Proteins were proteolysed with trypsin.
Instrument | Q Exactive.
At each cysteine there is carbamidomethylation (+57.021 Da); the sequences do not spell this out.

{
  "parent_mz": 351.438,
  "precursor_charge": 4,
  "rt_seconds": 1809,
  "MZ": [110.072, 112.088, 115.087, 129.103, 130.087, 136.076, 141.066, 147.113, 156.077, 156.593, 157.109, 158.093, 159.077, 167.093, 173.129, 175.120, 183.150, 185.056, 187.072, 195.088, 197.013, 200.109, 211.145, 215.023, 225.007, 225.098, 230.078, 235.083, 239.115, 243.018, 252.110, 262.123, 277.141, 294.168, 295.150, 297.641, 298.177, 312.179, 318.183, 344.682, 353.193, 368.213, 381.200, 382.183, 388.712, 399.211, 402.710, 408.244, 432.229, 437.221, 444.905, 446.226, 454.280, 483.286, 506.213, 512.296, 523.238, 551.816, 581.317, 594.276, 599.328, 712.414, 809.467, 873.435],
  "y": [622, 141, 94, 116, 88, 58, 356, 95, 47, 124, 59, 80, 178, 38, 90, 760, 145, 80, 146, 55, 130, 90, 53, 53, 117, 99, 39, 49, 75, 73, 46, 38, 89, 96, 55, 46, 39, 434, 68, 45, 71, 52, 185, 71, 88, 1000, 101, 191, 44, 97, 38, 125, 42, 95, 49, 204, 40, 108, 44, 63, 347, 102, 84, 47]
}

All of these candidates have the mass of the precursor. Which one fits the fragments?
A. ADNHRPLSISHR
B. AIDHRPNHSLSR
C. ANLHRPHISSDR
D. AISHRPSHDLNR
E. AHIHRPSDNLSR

Best fit: A
Counting the matched b and y ions gives 17 for A, 5 for B, 1 for C, 1 for D and 3 for E.

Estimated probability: 99%
Fragment assignments:
immonium H	110.072
immonium R-NH3	112.088
y2(2+)	156.593
y1-H2O	157.109
y1-NH3	158.093
a2	159.077
y1	175.120
PL-CO internal	183.150
b2	187.072
y3(2+)	200.109
PL internal	211.145
SH internal	225.098
DN internal	230.078
NH internal	252.110
y2-H2O	294.168
y2-NH3	295.150
b5(2+)	297.641
PLS internal	298.177
y2	312.179
y9(3+)	368.213
y3-H2O	381.200
y3-NH3	382.183
y3	399.211
b7(2+)	402.710
b8-H2O(2+)	437.221
b8(2+)	446.226
RPLS internal	454.280
y8(2+)	483.286
y4	512.296
DNHR internal	523.238
y9(2+)	551.816
y5-H2O	581.317
b5	594.276
y5	599.328
y6	712.414
y7	809.467
b8-H2O	873.435